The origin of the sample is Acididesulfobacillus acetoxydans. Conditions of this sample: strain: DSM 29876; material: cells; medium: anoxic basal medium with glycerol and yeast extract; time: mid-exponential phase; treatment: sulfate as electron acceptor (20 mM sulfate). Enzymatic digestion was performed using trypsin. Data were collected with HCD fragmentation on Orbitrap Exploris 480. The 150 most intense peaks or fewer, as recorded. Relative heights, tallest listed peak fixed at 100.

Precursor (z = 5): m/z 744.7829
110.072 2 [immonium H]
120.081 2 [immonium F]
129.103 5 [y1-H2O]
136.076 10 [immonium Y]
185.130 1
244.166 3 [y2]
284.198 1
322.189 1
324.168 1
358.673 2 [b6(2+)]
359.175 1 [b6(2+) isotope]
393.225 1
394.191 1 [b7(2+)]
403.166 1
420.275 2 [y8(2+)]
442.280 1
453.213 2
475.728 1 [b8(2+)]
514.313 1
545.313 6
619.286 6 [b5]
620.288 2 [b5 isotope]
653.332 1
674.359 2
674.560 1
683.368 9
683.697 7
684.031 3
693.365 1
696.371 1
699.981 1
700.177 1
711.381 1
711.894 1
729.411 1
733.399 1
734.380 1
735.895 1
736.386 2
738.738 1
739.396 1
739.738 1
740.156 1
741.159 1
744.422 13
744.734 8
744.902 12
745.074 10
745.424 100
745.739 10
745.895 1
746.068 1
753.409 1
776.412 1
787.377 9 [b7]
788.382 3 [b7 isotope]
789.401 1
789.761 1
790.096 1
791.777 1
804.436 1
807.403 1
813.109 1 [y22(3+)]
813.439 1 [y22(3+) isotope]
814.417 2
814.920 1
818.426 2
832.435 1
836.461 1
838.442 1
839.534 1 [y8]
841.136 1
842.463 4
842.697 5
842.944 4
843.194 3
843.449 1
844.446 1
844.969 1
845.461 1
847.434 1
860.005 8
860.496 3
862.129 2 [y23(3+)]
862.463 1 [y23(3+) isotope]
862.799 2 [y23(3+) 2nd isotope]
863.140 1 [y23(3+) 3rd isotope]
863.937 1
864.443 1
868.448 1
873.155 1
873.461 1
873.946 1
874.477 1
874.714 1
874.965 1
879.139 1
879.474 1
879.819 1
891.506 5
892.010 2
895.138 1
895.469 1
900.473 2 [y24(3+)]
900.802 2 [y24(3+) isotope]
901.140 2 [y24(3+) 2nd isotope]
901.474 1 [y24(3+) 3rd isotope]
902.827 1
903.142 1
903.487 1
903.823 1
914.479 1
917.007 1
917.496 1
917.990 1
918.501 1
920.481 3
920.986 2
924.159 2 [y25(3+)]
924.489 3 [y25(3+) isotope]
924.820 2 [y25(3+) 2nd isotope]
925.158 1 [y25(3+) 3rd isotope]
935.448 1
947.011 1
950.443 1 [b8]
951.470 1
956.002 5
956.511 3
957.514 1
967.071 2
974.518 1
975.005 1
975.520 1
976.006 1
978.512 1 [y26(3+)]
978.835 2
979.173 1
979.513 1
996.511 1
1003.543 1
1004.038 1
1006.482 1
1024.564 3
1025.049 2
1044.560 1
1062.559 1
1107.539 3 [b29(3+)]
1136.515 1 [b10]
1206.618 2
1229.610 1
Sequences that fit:
1. RFEADPAYADFATM(ox)M(ox)VKTHLSLTHDPTLKGVPK, probability 90%
Error: +7.9 ppm; Explained intensity: 19%; Protein's organism: Acididesulfobacillus acetoxydans; Residues whose order the peaks leave open: R1-D5, A12-D25, P26-K29, G30-V31, P32-K33
Likely co-fragmented peptide: SVHEPLQTGLKSIDGMVPIGR [z=3] - 324.168 (b3) | 442.280 (y4) | 453.213 (b4) | 729.411 (y7) | 1044.560 (y10) | 1062.559 (b10)